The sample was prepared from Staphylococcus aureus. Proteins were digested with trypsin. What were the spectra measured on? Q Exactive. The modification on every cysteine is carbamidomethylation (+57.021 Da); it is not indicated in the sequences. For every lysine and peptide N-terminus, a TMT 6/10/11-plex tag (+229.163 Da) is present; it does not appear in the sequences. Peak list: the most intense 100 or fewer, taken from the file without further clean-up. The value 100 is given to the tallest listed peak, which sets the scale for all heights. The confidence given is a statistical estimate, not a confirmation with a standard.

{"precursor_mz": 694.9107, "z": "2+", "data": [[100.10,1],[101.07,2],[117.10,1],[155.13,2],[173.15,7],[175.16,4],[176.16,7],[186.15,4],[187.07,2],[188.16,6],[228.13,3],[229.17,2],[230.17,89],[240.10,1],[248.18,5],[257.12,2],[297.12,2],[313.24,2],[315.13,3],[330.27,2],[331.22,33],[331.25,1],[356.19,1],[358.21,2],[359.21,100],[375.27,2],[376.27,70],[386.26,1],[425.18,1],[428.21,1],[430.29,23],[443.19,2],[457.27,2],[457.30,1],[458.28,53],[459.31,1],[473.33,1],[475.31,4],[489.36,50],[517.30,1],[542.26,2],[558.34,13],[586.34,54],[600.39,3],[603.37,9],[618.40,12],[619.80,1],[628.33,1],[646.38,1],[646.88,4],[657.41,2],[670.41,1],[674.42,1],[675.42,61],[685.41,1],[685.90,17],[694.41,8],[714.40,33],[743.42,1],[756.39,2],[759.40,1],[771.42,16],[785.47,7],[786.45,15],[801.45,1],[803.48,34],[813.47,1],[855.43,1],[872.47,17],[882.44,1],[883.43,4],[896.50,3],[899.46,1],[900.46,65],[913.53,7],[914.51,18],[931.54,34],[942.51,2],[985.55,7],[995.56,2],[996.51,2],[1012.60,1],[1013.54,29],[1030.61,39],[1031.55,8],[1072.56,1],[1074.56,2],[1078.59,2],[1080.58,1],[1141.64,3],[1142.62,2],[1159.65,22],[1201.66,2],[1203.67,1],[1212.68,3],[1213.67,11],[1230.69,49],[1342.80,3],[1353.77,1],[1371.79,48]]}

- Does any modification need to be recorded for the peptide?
  Negative.

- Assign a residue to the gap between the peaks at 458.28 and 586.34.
  Measured gap 128.06 versus residue mass 128.06: a match to glutamine (Q).

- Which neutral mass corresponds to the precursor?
  Take the m/z, subtract 1.00728, multiply what remains by 2, and you get 1387.807 Da.

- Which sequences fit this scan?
  EVQQGEIK [near certain, 99%]

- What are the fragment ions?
  Imm-Q: 101.07
internal GE: 187.07
internal VQ: 228.13
whole tag: 230.17
internal QQ: 257.12
internal QGE-H2O: 297.12
internal QGE: 315.13
a1: 331.22
internal VQQ: 356.19
b1: 359.21
y1: 376.27
internal QGEI: 428.21
a2: 430.29
internal QQGE: 443.19
y6-H2O(2+): 457.27
b2: 458.28
y2: 489.36
a3: 558.34
b3: 586.34
y3-H2O: 600.39
y3: 618.40
y4-H2O: 657.41
y4: 675.42
prec-H2O(2+): 685.90
b4: 714.40
a5: 743.42
b5: 771.42
y5-H2O: 785.47
y5-NH3: 786.45
y5: 803.48
a6: 872.47
b6-H2O: 882.44
b6-NH3: 883.43
b6: 900.46
y6-H2O: 913.53
y6-NH3: 914.51
y6: 931.54
a7: 985.55
b7-NH3: 996.51
y7-H2O: 1012.60
b7: 1013.54
y7: 1030.61

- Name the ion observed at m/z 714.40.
  At m/z 714.40 the ion is b4, which denotes the first 4 residues (EVQQ), charge 1+.

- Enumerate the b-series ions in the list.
  b1, b2, b3, b4, b5, b6 and b7.

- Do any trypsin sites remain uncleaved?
  Count: 0.

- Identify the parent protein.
  Putative peptidyl-prolyl cis-trans isomerase (SAV0954, Q99VD4), residues 10 to 17.